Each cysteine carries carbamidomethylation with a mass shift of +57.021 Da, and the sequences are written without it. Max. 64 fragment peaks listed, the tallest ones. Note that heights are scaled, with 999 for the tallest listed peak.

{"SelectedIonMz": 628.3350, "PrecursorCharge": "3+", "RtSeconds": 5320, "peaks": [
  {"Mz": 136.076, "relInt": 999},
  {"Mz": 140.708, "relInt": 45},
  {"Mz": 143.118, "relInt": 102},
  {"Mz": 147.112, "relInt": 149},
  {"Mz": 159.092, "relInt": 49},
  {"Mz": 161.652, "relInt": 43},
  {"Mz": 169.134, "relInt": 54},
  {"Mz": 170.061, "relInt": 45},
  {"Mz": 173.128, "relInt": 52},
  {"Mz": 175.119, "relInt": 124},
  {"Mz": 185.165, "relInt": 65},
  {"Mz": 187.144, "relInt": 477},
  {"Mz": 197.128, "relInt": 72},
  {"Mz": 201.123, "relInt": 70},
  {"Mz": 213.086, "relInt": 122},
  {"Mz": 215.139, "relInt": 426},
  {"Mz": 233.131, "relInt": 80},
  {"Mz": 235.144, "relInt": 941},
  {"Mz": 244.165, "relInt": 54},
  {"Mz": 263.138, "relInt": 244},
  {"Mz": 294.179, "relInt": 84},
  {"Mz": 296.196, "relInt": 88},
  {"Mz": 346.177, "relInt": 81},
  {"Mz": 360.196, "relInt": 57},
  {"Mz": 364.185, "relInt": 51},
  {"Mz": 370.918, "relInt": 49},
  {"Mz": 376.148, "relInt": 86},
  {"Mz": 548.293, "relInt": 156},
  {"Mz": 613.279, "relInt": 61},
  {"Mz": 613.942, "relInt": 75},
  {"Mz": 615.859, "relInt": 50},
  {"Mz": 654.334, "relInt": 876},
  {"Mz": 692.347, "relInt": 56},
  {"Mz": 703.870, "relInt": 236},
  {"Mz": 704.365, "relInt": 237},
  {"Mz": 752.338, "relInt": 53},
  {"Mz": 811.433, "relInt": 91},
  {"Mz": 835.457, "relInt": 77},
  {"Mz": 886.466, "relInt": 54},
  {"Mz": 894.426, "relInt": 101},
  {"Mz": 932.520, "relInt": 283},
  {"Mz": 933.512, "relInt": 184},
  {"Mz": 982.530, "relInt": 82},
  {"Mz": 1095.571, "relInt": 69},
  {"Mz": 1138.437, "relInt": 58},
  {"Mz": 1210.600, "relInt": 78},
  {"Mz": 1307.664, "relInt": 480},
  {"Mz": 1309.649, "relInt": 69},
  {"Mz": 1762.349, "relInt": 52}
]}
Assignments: 136.076 imm. Y | 235.144 a(2) | 654.334 y(11)++ | 1307.664 y(11) | 187.144 int. TI-CO | 215.139 int. TI | 932.520 y(8) | 263.138 b(2) | 704.365 y(12)++ isotope | 703.870 y(12)++ | 548.293 y(9)++ | 147.112 y(1) | 213.086 int. PD | 376.148 int. PDY | 294.179 y(2) | 346.177 b(3)-H2O | 1210.600 y(10) | 835.457 y(7) | 197.128 int. VP | 201.123 int. VT | 1095.571 y(9) | 169.134 int. VP-CO | 173.128 int. VT-CO | 364.185 b(3)
Suggested sequence: YVTIVPDYPKEGVQFK
Certainty: confident
PTMs: none; Chemical formula: C90H135N19O25; Calculated monoisotopic mass: 1881.9877 Da; Mass error: -2.4 ppm; Intensity explained: 78%; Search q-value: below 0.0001; Measured neutral mass: 1881.983 Da

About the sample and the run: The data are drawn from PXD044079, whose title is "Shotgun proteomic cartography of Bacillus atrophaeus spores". The sample under study is from Bacillus atrophaeus ATCC 9372. Conditions of this sample: strain: ATCC 9372; material: spores; extract: SDS-PAGE single band, trypsin digest. For digestion, trypsin was used. Instrument: Q Exactive HF.